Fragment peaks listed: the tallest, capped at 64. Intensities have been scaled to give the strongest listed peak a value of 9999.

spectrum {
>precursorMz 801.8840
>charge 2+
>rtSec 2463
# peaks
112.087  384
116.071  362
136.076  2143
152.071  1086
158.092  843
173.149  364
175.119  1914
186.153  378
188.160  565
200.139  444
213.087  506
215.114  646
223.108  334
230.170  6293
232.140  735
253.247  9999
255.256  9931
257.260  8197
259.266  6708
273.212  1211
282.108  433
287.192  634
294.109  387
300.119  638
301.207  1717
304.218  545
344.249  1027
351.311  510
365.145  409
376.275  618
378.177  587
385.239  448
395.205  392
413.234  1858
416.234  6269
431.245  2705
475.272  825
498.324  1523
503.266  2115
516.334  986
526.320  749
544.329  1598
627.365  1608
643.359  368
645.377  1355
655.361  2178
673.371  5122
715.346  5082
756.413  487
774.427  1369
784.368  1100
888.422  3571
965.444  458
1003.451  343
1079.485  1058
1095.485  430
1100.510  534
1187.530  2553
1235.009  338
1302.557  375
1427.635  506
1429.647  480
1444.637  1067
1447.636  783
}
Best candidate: no confident match

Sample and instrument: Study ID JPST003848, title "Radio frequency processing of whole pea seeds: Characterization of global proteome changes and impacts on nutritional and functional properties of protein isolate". The biological material was derived from Lathyrus oleraceus subsp. oleraceus. Digestion: trypsin. The data come from Q Exactive.